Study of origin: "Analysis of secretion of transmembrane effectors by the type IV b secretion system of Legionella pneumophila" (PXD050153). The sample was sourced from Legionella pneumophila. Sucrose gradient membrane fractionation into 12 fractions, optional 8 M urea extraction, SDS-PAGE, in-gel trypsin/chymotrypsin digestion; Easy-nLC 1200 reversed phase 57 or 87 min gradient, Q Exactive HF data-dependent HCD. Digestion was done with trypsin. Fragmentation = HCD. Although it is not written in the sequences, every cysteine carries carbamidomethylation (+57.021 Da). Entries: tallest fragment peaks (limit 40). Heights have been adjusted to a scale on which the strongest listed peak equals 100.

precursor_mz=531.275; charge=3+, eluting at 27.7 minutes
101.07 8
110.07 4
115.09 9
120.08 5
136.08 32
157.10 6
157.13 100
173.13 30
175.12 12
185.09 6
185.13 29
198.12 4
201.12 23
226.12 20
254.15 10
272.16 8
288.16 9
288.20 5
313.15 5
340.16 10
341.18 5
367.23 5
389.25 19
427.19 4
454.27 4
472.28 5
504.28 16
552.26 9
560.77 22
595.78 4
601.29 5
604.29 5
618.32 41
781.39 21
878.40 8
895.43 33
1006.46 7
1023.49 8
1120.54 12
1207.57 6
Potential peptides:
  AISISPQNYNDTLR, 0.99
Mods: none | Formula: C68H110N20O24 | Bonds covered: 12 of 13 | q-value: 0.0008 | Observed mass: 1590.803 Da
Matched peaks: Imm-Q = 101.07 | Imm-Y = 136.08 | int(SP-CO) = 157.10 | a2 = 157.13 | int(IS-CO) = 173.13 | y1 = 175.12 | int(SP) = 185.09 | b2 = 185.13 | int(PQ-CO) = 198.12 | int(IS) = 201.12 | int(PQ) = 226.12 | b3-H2O = 254.15 | b3 = 272.16 | int(SIS) = 288.16 | y2 = 288.20 | int(SPQ) = 313.15 | int(PQN) = 340.16 | b4-H2O = 367.23 | y3 = 389.25 | int(SPQN) = 427.19 | b5-H2O = 454.27 | b5 = 472.28 | y4 = 504.28 | y9-NH3++ = 552.26 | y9++ = 560.77 | y10-NH3++ = 595.78 | y5-NH3 = 601.29 | y10++ = 604.29 | y5 = 618.32 | y6 = 781.39 | y7-NH3 = 878.40 | y7 = 895.43 | y8-NH3 = 1006.46 | y8 = 1023.49 | y9 = 1120.54 | y10 = 1207.57